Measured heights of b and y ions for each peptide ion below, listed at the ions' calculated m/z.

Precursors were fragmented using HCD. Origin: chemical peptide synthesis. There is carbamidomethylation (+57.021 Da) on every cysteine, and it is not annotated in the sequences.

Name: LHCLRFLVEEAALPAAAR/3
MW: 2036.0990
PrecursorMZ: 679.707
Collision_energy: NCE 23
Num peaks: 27
243.15 7 y_5^2
251.15 12 b_2
299.69 2 y_6^2
388.23 1 y_4
411.18 2 b_3
470.76 4 b_7^2
485.28 55 y_5
520.30 10 b_8^2
584.82 9 b_9^2
598.37 12 y_6
649.34 21 b_10^2
669.40 18 y_7
680.37 100 b_5
684.86 35 b_11^2
720.38 47 b_12^2
740.44 9 y_8
776.92 26 b_13^2
813.97 2 y_15^2
869.48 6 y_9
893.99 20 y_16^2
896.48 5 b_16^2
940.52 2 b_7
998.53 5 y_10
1039.59 3 b_8
1097.59 2 y_11
1168.63 1 b_9
1439.75 1 b_12

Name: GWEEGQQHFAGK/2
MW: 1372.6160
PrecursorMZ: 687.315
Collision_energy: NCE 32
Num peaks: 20
147.11 8 y_1
204.13 28 y_2
244.11 100 b_2
275.17 25 y_3
373.15 16 b_3
422.24 24 y_4
436.72 6 y_8^2
501.24 7 y_9^2
502.19 5 b_4
559.21 2 b_5
559.30 26 y_5
565.76 17 y_10^2
658.80 5 y_11^2
872.44 51 y_8
952.39 8 b_8
1001.48 43 y_9
1099.46 9 b_9
1130.52 42 y_10
1170.50 10 b_10
1227.52 4 b_11

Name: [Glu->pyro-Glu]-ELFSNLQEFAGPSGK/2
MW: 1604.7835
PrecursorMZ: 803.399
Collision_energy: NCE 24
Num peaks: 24
147.11 8 y_1
204.13 9 y_2
291.17 3 y_3
372.19 36 b_3
388.22 28 y_4
445.24 75 y_5
459.22 12 b_4
516.28 44 y_6
517.27 4 y_10^2
573.27 23 b_5
617.81 17 y_12^2
663.35 45 y_7
686.35 100 b_6
691.34 26 y_13^2
792.39 66 y_8
814.41 10 b_7
920.45 89 y_9
943.45 34 b_8
1033.53 44 y_10
1090.52 8 b_9
1147.57 24 y_11
1161.56 4 b_10
1218.58 3 b_11
1234.61 13 y_12

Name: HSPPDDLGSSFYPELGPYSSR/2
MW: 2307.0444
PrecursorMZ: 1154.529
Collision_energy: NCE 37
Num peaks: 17
175.12 23 y_1
225.10 39 b_2
262.15 11 y_2
609.30 12 y_5
666.32 40 y_6
779.40 36 y_7
908.45 8 y_8
1005.50 100 y_9
1042.48 54 y_19^2
1168.56 34 y_10
1315.63 18 y_11
1402.66 20 y_12
1489.70 14 y_13
1546.72 32 y_14
1659.80 22 y_15
1774.83 19 y_16
1986.91 12 y_18

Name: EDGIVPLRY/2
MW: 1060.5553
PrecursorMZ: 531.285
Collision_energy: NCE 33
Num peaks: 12
182.08 16 y_1
245.08 6 b_2
274.66 5 y_4^2
302.10 18 b_3
338.18 4 y_2
415.18 4 b_4
451.27 3 y_3
548.32 100 y_4
647.39 62 y_5
760.47 4 y_6
817.49 19 y_7
932.52 5 y_8

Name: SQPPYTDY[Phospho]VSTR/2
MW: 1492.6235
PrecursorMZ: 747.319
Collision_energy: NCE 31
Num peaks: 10
175.12 1 y_1
216.10 7 b_2
591.25 10 y_9^2
639.77 100 y_10^2
705.30 2 y_5
820.32 2 y_6
921.37 5 y_7
1084.43 4 y_8
1181.49 9 y_9
1278.54 9 y_10

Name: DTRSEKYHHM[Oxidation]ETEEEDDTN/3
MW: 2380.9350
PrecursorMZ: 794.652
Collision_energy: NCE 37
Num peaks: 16
133.06 100 y_1
217.08 65 b_2
234.11 44 y_2
509.24 14 b_8^2
577.77 30 b_9^2
589.26 17 b_5
651.29 20 b_10^2
715.81 31 b_11^2
717.35 36 b_6
766.33 13 b_12^2
830.85 56 b_13^2
880.42 23 b_7
895.38 44 b_14^2
959.90 26 b_15^2
1017.47 49 b_8
1074.92 15 b_17^2

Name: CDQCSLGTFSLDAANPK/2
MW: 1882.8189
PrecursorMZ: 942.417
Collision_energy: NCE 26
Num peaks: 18
244.17 36 y_2
276.06 6 b_2
358.21 17 y_3
404.12 30 b_3
429.25 11 y_4
500.28 17 y_5
564.15 16 b_4
615.31 15 y_6
651.19 5 b_5
728.39 11 y_7
764.27 12 b_6
815.43 25 y_8
962.49 34 y_9
1063.54 25 y_10
1120.56 100 y_11
1233.65 25 y_12
1320.68 31 y_13
1480.71 19 y_14

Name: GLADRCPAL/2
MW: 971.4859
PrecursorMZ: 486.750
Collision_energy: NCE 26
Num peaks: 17
132.10 20 y_1
171.11 31 b_2
203.14 3 y_2
242.15 5 b_3
300.19 13 y_3
337.16 4 b_6^2
385.68 15 b_7^2
401.70 9 y_7^2
421.20 26 b_8^2
460.22 3 y_4
513.28 5 b_5
616.32 7 y_5
673.31 31 b_6
731.35 28 y_6
770.36 2 b_7
802.39 100 y_7
841.40 31 b_8

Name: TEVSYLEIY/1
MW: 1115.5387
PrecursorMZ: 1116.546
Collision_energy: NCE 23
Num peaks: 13
231.10 3 b_2
295.17 4 y_2
330.17 7 b_3
417.20 5 b_4
424.21 2 y_3
537.29 7 y_4
580.26 17 b_5
693.35 42 b_6
700.36 6 y_5
787.39 5 y_6
822.39 100 b_7
886.46 3 y_7
935.47 75 b_8

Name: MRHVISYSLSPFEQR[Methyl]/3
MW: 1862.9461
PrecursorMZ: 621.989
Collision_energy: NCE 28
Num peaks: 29
189.13 6 y_1
262.64 3 b_4^2
288.15 5 b_2
317.19 9 y_2
319.18 6 b_5^2
345.68 38 y_5^2
362.70 11 b_6^2
389.20 13 y_6^2
425.21 6 b_3
444.23 7 b_7^2
446.24 8 y_3
487.75 29 b_8^2
524.28 15 b_4
544.29 5 b_9^2
587.81 11 b_10^2
593.30 17 y_4
637.36 20 b_5
690.36 100 y_5
724.39 11 b_6
777.39 55 y_6
866.96 3 y_14^2
887.46 14 b_7
890.47 14 y_7
974.49 19 b_8
977.51 14 y_8
1087.57 10 b_9
1140.57 3 y_9
1174.60 10 b_10
1227.60 5 y_10